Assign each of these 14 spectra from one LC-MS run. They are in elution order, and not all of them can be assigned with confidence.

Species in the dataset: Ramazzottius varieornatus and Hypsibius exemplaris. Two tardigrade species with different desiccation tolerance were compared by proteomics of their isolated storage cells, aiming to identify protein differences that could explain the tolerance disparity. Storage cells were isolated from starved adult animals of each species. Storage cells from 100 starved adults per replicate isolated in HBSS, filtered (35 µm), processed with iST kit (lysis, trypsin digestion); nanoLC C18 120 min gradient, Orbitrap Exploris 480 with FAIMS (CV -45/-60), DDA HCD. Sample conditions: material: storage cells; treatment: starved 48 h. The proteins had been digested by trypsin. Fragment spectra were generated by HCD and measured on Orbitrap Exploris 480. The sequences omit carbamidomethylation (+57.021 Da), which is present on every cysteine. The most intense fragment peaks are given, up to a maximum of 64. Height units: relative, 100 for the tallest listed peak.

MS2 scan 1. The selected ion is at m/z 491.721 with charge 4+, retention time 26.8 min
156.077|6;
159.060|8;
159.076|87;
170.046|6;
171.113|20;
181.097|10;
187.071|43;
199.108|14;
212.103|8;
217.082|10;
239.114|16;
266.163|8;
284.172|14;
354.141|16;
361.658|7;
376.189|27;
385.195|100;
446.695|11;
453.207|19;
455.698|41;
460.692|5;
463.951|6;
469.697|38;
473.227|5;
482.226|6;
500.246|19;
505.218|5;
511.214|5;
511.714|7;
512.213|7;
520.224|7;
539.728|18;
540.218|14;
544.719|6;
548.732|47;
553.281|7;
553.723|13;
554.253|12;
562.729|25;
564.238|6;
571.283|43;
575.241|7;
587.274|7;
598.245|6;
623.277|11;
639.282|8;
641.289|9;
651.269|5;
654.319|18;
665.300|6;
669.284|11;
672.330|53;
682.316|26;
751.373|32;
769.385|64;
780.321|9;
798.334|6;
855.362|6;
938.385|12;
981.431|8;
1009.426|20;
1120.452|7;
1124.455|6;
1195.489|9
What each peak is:
159.076 → a2
171.113 → internal PT-28
181.097 → internal PT-18
187.071 → b2
199.108 → internal PT
217.082 → internal DT
239.114 → internal TH
266.163 → y2-18
284.172 → y2
354.141 → internal DTH
361.658 → b7^2+
376.189 → y7-18^2+
385.195 → y7^2+
453.207 → internal DTHV
500.246 → y4
553.281 → y5-18
553.723 → b11-18^2+
554.253 → y5-17
562.729 → b11^2+
571.283 → y5
598.245 → b12^2+
623.277 → internal PTADTH
639.282 → b6
654.319 → y6-18
672.330 → y6
751.373 → y7-18
769.385 → y7
1124.455 → b11
1195.489 → b12
Match: GEDTHVT[Dehydrated]DETGAPTADTHK, long shot; else GEDTHVTDET[Dehydrated]GAPTADTHK, long shot; else GEDT[Dehydrated]HVTDETGAPTADTHK, long shot; else GEDTHVTDE[Dehydrated]TGAPTADTHK, long shot

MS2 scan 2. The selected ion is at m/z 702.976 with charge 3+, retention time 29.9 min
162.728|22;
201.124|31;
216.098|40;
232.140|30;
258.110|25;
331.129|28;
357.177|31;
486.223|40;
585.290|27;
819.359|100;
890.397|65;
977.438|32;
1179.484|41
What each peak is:
201.124 → a2
216.098 → internal QS
232.140 → y2
258.110 → internal EQ
357.177 → b3
486.223 → b4
585.290 → b5
819.359 → y7
890.397 → y8
977.438 → y9
1179.484 → y11
Match: VEQEVQSQDSSADDQTQGR, very likely
Monoisotopic mass: 2105.9097 Da
Matched intensity: 90%
Species: Ramazzottius varieornatus
Peptide ends: one end was not made by the enzyme

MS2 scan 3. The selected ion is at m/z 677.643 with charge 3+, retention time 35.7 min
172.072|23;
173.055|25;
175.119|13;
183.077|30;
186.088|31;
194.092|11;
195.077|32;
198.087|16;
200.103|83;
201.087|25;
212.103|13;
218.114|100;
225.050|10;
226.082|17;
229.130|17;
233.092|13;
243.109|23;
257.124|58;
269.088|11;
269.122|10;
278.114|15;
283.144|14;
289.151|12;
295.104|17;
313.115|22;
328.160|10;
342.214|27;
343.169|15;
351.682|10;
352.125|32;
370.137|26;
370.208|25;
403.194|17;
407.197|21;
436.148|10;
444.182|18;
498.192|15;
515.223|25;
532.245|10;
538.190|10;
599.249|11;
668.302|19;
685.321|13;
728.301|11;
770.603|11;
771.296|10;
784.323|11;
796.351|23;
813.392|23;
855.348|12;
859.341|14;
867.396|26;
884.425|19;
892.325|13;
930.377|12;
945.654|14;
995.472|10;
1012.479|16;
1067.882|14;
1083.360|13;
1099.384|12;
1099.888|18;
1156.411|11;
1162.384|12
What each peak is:
183.077 → b2-17
186.088 → internal QG
200.103 → b2
201.087 → y2-17
218.114 → y2
229.130 → a3
243.109 → internal NQ
257.124 → b3
289.151 → y3
328.160 → y4-18
342.214 → a4
370.208 → b4
403.194 → y5
444.182 → internal SNNQ
668.302 → b7-17
685.321 → b7
796.351 → b8-17
813.392 → b8
867.396 → b9-17
884.425 → b9
1012.479 → b10
Match: AQGISNNQAQGTEGSNAGGAAQ, very likely
Monoisotopic mass: 2029.9049 Da
Matched intensity: 49%
Species: Ramazzottius varieornatus
Peptide ends: one end was not made by the enzyme

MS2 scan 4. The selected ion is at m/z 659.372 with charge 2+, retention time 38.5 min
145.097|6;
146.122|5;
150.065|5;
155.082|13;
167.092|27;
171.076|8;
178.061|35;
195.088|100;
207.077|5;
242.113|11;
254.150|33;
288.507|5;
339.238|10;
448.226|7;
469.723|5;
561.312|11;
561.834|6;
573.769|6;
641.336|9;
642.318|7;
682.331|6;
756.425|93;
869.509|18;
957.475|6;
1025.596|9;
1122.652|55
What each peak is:
155.082 → internal PG
167.092 → a2
195.088 → b2
254.150 → internal PGV
448.226 → b5
561.312 → b6
561.834 → y11^2+
756.425 → y7
869.509 → y8
1025.596 → y10
1122.652 → y11
Match: GHPGVIPPNSTLK isolated at M+1, very likely
Monoisotopic mass: 1315.7248 Da
Matched intensity: 74%
Species: Ramazzottius varieornatus

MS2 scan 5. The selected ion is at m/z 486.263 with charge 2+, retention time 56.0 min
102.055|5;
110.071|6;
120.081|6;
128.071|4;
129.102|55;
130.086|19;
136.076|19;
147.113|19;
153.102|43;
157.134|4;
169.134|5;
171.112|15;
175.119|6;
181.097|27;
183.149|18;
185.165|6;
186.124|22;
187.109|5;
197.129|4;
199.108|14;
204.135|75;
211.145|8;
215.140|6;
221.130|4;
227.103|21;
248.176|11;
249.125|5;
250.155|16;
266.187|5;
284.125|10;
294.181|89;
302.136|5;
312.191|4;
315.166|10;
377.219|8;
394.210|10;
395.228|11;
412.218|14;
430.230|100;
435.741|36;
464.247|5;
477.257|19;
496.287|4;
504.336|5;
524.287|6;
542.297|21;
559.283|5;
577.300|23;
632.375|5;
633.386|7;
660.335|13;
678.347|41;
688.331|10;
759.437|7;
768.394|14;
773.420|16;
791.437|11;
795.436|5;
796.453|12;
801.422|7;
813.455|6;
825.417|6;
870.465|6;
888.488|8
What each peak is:
102.055 → immonium E
120.081 → immonium F
129.102 → y1-18
130.086 → y1-17
147.113 → y1
169.134 → internal IT[Dehydrated]-28
171.112 → a2
181.097 → b2-18
183.149 → internal PI-28
186.124 → y2-18
187.109 → y2-17
197.129 → internal IT[Dehydrated]
199.108 → b2
204.135 → y2
211.145 → internal PI
227.103 → internal PE
284.125 → internal PEG
294.181 → b3-18
312.191 → b3
315.166 → y3-18
377.219 → b4-18
395.228 → b4
412.218 → y4-18
430.230 → y4
435.741 → y8^2+
477.257 → precursor-18^2+
524.287 → b5-18
542.297 → b5
559.283 → y5-18
577.300 → y5
660.335 → y6
768.394 → b7
773.420 → y7
825.417 → b8
870.465 → y8
Match: TPIT[Dehydrated]FPEGK, likely

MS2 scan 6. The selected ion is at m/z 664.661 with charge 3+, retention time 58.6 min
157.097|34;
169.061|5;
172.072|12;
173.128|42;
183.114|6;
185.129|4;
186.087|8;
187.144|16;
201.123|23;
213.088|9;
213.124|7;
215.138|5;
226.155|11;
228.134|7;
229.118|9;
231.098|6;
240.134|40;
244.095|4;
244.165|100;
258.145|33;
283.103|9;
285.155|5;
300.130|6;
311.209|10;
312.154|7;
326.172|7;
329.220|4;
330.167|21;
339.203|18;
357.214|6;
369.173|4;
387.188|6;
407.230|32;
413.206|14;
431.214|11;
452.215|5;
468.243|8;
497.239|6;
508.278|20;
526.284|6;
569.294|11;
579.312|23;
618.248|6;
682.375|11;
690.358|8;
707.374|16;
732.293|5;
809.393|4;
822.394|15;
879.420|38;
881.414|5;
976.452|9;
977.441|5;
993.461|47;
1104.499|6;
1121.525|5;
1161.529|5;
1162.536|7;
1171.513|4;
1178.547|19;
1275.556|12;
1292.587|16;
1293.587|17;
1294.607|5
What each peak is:
157.097 → b2
172.072 → internal NG
173.128 → internal VT-28
183.114 → internal VT-18
186.087 → internal GQ
187.144 → internal TI-28
201.123 → internal VT
213.088 → internal ET-18
215.138 → internal TI
226.155 → y2-18
228.134 → internal IN
229.118 → internal VE
231.098 → internal ET
240.134 → b3-18
244.095 → internal DQ
244.165 → y2
258.145 → b3
285.155 → internal ING
300.130 → internal NGQ
312.154 → internal TVE-18
329.220 → a4
330.167 → internal TVE
339.203 → b4-18
357.214 → b4
407.230 → y3
431.214 → y8-18^2+
468.243 → b5-18
497.239 → y9^2+
508.278 → y4
569.294 → b6-18
579.312 → y5
682.375 → b7-18
707.374 → y6
822.394 → y7
879.420 → y8
993.461 → y9
1104.499 → y10-17
1121.525 → y10
1161.529 → y11-17
1178.547 → y11
1275.556 → y12-17
1292.587 → y12
1293.587 → y12 isotope
Match: GVTVETINGQNGDQATYPK, near certain
Monoisotopic mass: 1990.9596 Da
Matched intensity: 85%
Species: Ramazzottius varieornatus
Peptide ends: one end was not made by the enzyme

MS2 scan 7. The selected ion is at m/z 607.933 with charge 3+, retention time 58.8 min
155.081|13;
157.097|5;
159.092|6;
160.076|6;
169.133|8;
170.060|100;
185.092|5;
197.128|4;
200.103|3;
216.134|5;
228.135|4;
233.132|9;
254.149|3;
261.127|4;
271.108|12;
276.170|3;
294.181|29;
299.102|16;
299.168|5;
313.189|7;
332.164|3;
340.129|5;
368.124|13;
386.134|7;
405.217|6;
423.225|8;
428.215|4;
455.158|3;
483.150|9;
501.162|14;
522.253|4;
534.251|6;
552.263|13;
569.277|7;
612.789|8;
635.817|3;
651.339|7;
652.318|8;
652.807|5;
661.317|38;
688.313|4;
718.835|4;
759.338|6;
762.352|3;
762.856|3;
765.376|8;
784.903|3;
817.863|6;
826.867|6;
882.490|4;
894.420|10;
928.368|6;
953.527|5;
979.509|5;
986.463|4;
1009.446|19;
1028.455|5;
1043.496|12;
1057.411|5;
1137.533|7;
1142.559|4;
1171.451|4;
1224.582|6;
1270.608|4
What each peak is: no assignments
Match: not identified

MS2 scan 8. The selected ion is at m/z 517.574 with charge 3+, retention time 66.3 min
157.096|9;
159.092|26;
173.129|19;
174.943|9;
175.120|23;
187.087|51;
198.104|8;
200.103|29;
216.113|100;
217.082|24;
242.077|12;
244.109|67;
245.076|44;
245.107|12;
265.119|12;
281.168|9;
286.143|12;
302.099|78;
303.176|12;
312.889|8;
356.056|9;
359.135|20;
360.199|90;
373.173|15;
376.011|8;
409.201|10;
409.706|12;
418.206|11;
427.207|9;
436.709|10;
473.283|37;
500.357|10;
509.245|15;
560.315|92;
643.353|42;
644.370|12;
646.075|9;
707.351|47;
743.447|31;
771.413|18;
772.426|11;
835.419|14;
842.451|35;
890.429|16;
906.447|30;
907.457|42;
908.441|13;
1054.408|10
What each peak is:
157.096 → internal GV
159.092 → immonium W
175.120 → y1
200.103 → internal AQ
216.113 → a2
217.082 → internal DE-28
244.109 → b2
245.076 → internal DE
302.099 → internal DEG
303.176 → y2
359.135 → b3
360.199 → y3
409.201 → y7-18^2+
409.706 → y7-18^2+ isotope
418.206 → y7^2+
473.283 → y4
560.315 → y5
643.353 → y6-64
707.351 → y6
771.413 → y7-64
835.419 → y7
842.451 → y8-64
906.447 → y8
907.457 → y8 isotope
Match: GWDEGVAQM[Oxidation]SLGQR isolated at M+1, near certain
Monoisotopic mass: 1548.6991 Da
Matched intensity: 73%

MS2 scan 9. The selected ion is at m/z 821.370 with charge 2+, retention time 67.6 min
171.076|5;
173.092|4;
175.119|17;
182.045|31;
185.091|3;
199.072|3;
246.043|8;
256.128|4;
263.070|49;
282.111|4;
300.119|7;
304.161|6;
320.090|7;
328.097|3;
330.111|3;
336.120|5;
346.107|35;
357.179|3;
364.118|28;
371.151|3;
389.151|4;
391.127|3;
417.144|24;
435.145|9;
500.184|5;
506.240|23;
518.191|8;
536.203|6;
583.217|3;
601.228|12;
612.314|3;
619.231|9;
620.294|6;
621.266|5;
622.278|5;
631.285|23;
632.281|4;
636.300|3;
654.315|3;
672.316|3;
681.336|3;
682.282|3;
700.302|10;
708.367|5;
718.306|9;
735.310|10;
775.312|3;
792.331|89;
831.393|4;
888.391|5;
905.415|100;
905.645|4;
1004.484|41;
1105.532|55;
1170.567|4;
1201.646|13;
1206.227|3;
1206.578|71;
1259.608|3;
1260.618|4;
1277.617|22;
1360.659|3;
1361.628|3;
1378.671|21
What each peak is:
173.092 → internal TA
175.119 → y1
199.072 → b2-64
263.070 → b2
300.119 → b3-64
304.161 → y2
336.120 → a3
346.107 → b3-18
364.118 → b3
417.144 → b4-18
506.240 → y4
518.191 → b5-18
536.203 → b5
621.266 → y5
672.316 → b7-64
718.306 → b7-18
735.310 → y6
775.312 → y7-17
792.331 → y7
831.393 → b8-18
888.391 → y8-17
905.415 → y8
1004.484 → y9
1105.532 → y10
1206.578 → y11
1259.608 → y12-18
1260.618 → y12-18 isotope
1277.617 → y12
1360.659 → y13-18
1361.628 → y13-17
1378.671 → y13
Match: DM[Oxidation]TATTVLGNDAMER isolated at M+1, near certain
Monoisotopic mass: 1639.7182 Da
Matched intensity: 76%
Species: Ramazzottius varieornatus

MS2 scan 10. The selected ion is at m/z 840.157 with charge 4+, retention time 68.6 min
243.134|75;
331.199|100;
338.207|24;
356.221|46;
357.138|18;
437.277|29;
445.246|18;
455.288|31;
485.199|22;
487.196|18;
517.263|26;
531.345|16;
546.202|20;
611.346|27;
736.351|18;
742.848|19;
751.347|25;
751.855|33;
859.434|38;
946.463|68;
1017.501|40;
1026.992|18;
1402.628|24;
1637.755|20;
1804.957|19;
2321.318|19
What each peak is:
243.134 → b2
331.199 → y3
338.207 → b3-18
356.221 → b3
437.277 → b4-18
445.246 → y4
455.288 → b4
485.199 → internal PGSDQ
742.848 → y15-17^2+
751.347 → y15^2+
751.855 → y15^2+ isotope
859.434 → y8
946.463 → y9
1017.501 → y10
1402.628 → y27^2+
Match: ELIVVQEEVVRN[Deamidated]GTSDSPGSDQASSQQANPSK, very likely
Monoisotopic mass: 3356.5968 Da
Matched intensity: 73%
Species: Ramazzottius varieornatus

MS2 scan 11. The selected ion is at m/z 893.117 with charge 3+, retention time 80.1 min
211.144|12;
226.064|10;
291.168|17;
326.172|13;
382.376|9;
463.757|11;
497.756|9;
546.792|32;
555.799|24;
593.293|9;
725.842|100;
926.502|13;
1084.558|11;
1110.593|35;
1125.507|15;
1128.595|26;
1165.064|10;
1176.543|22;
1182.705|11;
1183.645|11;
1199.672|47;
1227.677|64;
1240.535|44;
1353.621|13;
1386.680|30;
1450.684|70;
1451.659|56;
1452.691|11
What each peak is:
211.144 → internal PI
291.168 → y3
326.172 → internal PIN[Deamidated]
463.757 → b10^2+
555.799 → b12-18^2+
725.842 → y14^2+
926.502 → b10
1110.593 → b12-18
1125.507 → y11
1128.595 → b12
1176.543 → y12-64
1199.672 → a13
1227.677 → b13
1240.535 → y12
1353.621 → y13
1386.680 → y14-64
1450.684 → y14
Match: VGGGIRGEISTTVPIN[Deamidated]GDM[Oxidation]TVDLSSGK, very likely
Monoisotopic mass: 2676.3276 Da
Matched intensity: 76%
Species: Ramazzottius varieornatus

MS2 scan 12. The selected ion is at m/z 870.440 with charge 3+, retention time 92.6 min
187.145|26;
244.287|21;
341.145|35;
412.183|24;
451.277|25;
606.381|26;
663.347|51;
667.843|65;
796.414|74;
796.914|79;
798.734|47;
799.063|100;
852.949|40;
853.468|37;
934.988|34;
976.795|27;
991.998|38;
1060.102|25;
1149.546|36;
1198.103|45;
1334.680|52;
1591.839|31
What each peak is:
187.145 → a2
341.145 → internal PDQ
412.183 → internal PDQA
663.347 → y5
667.843 → y11^2+
796.414 → y14^2+
796.914 → y14^2+ isotope
852.949 → y15^2+
991.998 → y17^2+
1334.680 → y11
1591.839 → y14
Match: LTPDQADYLGLSPEGPYKPDIYR isolated at M+1, toss-up

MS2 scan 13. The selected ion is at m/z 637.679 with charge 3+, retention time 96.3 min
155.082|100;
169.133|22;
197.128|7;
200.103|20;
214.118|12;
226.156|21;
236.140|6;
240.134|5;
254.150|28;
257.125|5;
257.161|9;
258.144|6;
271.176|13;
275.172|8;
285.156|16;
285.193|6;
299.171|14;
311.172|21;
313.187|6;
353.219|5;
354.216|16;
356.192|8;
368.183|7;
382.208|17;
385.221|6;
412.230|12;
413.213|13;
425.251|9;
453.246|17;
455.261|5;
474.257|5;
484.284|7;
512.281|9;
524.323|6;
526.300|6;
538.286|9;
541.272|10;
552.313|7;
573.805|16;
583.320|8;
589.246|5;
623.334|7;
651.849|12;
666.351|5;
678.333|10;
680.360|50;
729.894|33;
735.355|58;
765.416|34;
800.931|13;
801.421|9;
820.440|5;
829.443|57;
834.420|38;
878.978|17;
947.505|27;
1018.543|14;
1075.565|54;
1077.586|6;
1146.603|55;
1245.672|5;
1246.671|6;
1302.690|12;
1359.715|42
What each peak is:
155.082 → b2
169.133 → internal PV-28
197.128 → internal PV
200.103 → internal GAA
214.118 → internal VGG
226.156 → a3
236.140 → b3-18
254.150 → b3
257.161 → y2-18
258.144 → y2-17
275.172 → y2
285.156 → internal AVGG
299.171 → internal VGAA
311.172 → b4
313.187 → internal VGGV
354.216 → a5
368.183 → y6^2+
382.208 → b5
412.230 → y3
425.251 → a6
453.246 → b6
474.257 → y8^2+
524.323 → a7
538.286 → y10^2+
541.272 → y4
552.313 → b7
573.805 → y11^2+
623.334 → y12^2+
651.849 → y13^2+
666.351 → b9
678.333 → y5
680.360 → y14^2+
729.894 → y15^2+
735.355 → y6
800.931 → y17^2+
820.440 → y18-18^2+
829.443 → y18^2+
834.420 → y7
878.978 → y19^2+
947.505 → y8
1018.543 → y9
1075.565 → y10
1146.603 → y11
1245.672 → y12
1246.671 → y12 isotope
1302.690 → y13
1359.715 → y14
Match: GPVGAAVGGVAGALVGHEHQK, near certain
Monoisotopic mass: 1910.0122 Da
Matched intensity: 86%
Species: Ramazzottius varieornatus
Peptide ends: one end was not made by the enzyme

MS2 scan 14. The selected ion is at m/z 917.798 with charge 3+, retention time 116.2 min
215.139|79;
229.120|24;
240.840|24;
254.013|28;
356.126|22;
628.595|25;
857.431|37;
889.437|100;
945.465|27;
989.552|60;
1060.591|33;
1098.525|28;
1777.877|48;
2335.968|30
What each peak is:
215.139 → b2
857.431 → y15-64^2+
889.437 → y15^2+
989.552 → y8
1060.591 → y9
1098.525 → y19^2+
1777.877 → y15
Match: TIIDLAAFEPM[Oxidation]TEQDAPFEEVLKK, toss-up